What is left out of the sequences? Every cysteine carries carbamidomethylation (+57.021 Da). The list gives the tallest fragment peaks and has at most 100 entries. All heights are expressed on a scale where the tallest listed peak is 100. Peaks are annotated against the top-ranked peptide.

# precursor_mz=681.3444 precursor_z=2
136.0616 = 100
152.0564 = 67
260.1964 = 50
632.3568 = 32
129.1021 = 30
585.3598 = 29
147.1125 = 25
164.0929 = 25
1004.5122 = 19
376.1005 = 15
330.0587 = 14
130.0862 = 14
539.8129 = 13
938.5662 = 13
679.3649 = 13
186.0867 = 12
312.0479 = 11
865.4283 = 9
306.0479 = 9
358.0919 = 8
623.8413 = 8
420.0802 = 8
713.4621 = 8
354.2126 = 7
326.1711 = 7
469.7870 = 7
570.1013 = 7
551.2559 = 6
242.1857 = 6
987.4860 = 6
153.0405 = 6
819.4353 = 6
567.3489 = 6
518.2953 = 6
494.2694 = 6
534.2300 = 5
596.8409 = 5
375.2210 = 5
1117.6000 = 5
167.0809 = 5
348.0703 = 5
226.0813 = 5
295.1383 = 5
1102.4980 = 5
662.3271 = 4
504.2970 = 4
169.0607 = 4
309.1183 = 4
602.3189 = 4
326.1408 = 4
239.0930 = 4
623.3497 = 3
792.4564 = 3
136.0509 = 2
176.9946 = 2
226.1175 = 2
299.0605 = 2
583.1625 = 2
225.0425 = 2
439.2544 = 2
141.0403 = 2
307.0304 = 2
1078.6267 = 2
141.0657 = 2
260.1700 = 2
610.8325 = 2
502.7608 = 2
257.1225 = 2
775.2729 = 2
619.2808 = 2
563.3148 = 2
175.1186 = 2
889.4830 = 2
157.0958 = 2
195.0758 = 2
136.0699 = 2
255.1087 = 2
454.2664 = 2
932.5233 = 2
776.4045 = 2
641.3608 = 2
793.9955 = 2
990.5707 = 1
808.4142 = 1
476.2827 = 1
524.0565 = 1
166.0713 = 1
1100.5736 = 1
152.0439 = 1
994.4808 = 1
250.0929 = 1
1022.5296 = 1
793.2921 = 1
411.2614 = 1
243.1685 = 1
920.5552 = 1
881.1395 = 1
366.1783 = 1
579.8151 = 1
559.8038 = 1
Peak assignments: y1 (147.1125) | y2 (260.1964) | y3 (375.2210) | y5 (585.3598) | y6 (713.4621) | y8 (938.5662) | y8^2 (469.7870) | b2 (186.0867) | b3 (257.1225) | b10 (1102.4980) | y1-H2O (129.1021) | y1-NH3 (130.0862) | y2-H2O (242.1857) | y2-NH3 (243.1685) | y5-H2O (567.3489) | y8-H2O (920.5552) | y9-H3PO4^2 (504.2970) | y10-H3PO4 (1078.6267) | y10-H3PO4^2 (539.8129) | y11-H3PO4^2 (596.8409) | b2-NH3 (169.0607) | b4-H3PO4 (326.1408) | b6-H3PO4 (551.2559) | b8-H3PO4 (776.4045) | b9-H3PO4 (889.4830) | b10-H3PO4 (1004.5122) | b10-H3PO4^2 (502.7608) | b11-H3PO4 (1117.6000) | precursor-H3PO4^2 (632.3568) | PLD internal (326.1711) | PQK internal (354.2126) | PLDL internal (439.2544) | KPLD internal (454.2664)
Candidates, best first:
  ANAS(+79.97)PQKPLDLK (near certain)
Modified residues: phosphorylation on S4
Elemental formula: C56H97N16O21P
Error: -0.7 ppm
Intensity explained: 43%
Bond coverage: 8 of 11
From protein: Nuclear receptor corepressor 2 (NCOR2, Q9Y618)
Residues: 953-964
Taxon: Homo sapiens

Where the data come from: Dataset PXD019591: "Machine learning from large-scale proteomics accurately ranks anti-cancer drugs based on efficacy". Taxon: Homo sapiens. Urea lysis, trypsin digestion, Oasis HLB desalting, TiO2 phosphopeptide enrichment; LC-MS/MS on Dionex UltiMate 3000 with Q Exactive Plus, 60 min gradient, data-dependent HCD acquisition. Experimental condition: material: cancer cell line. The protein sample was treated with trypsin for digestion. MS2 spectra: HCD, acquired on Q Exactive Plus.